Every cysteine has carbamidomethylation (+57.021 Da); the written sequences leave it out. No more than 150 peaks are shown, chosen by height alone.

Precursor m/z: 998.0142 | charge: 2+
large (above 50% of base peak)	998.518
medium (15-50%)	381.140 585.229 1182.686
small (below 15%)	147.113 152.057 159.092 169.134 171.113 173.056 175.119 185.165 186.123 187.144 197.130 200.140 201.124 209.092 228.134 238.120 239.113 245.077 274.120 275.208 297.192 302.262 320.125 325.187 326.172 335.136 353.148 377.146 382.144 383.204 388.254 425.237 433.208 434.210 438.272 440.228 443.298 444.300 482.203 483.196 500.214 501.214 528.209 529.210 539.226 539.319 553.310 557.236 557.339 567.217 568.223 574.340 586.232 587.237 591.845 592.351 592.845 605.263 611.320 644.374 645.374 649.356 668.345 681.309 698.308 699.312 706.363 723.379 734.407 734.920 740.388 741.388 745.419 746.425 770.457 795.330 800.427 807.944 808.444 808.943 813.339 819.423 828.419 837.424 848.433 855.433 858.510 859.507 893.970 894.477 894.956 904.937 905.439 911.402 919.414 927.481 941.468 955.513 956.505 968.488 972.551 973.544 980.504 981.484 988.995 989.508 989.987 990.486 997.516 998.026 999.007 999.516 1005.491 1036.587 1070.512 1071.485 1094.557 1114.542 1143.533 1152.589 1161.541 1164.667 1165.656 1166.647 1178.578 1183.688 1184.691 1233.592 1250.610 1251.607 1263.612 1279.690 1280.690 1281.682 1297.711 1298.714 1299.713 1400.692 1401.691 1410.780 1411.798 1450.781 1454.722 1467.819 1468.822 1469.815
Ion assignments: 1182.686 y11, 381.140 b4, 585.229 b6, 1183.688 y11 M+1, 528.209 b5, 1297.711 y12, 1298.714 y12 M+1, 443.298 y4, 500.214 a5, 586.232 b6 M+1, 1467.819 y14, 745.419 y7, 1468.822 y14 M+1, 972.551 y9, 591.845 y11^2, 808.444 y15^2 M+1, 1184.691 y11 M+2, 807.944 y15^2, 698.308 b7, 382.144 b4 M+1, 433.208 int. DFGL, 209.092 b2, 529.210 b5 M+1, 858.510 y8, 644.374 y6, 567.217 b6-H2O, 1299.713 y12 M+2, 147.113 y1, 297.192 int. PAK, 1410.780 y13, 813.339 b8, 592.351 y11^2 M+1, 557.339 y5, 1165.656 y11-NH3, 746.425 y7 M+1, 795.330 b8-H2O, 989.508 p-NH3^2, 1280.690 y12-NH3, 1469.815 y14 M+2, 444.300 y4 M+1, 1250.610 b12, 649.356 y12^2, 353.148 a4, 501.214 a5 M+1, 275.208 y2, 988.995 p-H2O^2, 539.319 int. PLNLT, 377.146 int. GDFG, 438.272 int. PLNL, 326.172 int. LDP, 734.407 y14^2, 1251.607 b12 M+1, 320.125 int. GDF, 808.943 y15^2 M+2, 434.210 int. DFGL M+1, 645.374 y6 M+1, 955.513 y9-NH3, 557.236 a6, 859.507 y8 M+1, 1164.667 y11-H2O, 325.187 int. PLN, 894.477 y17^2 M+1, 1279.690 y12-H2O, 1450.781 y14-NH3, 171.113 int. GL, 893.970 y17^2, 238.120 a3, 587.237 b6 M+2, 1233.592 b12-NH3, 173.056 int. GD, 568.223 b6-H2O M+1, 200.140 int. AK, 228.134 int. LN, 699.312 b7 M+1
Peptide candidates:
* (-17.03)-QPGDFGLDPLNLTSNPAKK	99%
PTMs: cyclisation to pyroglutamate on the N-terminus
Chemical formula: C89H139N23O29
Precursor mass error: +1.5 ppm
Matched intensity: 52%
Species: Ectocarpus siliculosus

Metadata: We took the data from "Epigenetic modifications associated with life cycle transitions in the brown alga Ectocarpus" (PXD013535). Species sampled: Ectocarpus siliculosus. Sample details: strain: Ec32; material: histones from isolated nuclei; extract: acid-extracted histones, SDS-PAGE gel band, protease digest. Proteins were cut into peptides with trypsin. Which instrument and fragmentation? Q Exactive HF-X and HCD.